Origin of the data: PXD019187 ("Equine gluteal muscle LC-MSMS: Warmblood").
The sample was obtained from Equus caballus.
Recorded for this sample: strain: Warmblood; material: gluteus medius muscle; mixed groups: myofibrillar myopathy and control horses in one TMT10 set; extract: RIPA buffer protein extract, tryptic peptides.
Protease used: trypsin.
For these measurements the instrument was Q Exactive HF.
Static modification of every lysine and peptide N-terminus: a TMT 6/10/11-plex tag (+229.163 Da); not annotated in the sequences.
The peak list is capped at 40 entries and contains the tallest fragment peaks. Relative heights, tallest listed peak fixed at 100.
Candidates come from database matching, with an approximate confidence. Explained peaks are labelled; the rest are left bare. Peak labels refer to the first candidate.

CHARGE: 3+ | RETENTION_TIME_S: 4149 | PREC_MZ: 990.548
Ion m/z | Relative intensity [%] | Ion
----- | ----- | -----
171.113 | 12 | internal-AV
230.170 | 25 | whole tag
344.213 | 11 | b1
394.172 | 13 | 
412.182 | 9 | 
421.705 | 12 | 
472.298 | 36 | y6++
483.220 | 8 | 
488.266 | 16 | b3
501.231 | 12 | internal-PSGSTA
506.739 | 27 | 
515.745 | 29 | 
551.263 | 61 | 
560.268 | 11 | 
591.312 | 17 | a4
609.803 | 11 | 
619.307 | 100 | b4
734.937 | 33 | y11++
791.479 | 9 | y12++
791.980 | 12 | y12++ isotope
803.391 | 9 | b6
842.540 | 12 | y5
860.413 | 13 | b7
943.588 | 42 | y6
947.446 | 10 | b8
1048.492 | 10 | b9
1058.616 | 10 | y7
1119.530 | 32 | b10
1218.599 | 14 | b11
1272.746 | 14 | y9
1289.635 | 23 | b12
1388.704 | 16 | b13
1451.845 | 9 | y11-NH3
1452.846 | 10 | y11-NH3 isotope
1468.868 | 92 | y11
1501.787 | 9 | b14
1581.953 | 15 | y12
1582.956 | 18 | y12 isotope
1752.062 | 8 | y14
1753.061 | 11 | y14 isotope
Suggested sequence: NSGMPSGSTAVAVLPVTLDTPVNRK - secure, 99%
Modifications: only the fixed ones; Molecular formula: C123[13C]8H223N33[15N]2O40S; Monoisotopic mass: 2968.6421 Da; Bonds covered: 16 of 24; Order not fixed by the main ion series: S2-G3, P5-S6, P15-V16, T17-L18, P21-K25